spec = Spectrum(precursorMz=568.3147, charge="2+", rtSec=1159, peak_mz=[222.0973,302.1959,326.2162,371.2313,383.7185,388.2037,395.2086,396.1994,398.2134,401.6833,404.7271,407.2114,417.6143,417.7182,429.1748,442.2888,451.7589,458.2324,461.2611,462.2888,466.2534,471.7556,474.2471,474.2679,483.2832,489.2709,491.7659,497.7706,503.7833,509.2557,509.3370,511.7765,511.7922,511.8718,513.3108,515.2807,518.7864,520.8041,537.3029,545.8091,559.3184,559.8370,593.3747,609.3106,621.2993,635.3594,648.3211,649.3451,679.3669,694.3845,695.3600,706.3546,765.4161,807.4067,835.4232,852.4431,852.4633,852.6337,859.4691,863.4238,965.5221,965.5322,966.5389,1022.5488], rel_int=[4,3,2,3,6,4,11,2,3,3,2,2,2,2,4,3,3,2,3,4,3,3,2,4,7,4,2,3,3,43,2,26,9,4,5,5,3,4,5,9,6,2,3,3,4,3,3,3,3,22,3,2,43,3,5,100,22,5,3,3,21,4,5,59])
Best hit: LGLSAK[+57.0215]NYGR (leaning)
Observed mass: 1134.615 Da
Interpreted peaks:
mz,ion
371.2313,b4
395.2086,y3
417.7182,y7-H2O^2
474.2679,y8-H2O^2
509.2557,y4
511.7765,y9^2
559.3184,parent-H2O^2
694.3845,y5
765.4161,y6
835.4232,y7-NH3
852.4431,y7
965.5221,y8
1022.5488,y9

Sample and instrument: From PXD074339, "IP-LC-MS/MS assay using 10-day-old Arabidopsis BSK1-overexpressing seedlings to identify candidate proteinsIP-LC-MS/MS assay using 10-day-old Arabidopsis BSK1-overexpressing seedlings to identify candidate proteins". The biological material was derived from Arabidopsis thaliana. Conditions of this sample: material: seedlings; time: 10 days; extract: anti-GFP immunoprecipitation. Digested with trypsin. Spectra were recorded on timsTOF Pro using CID fragmentation.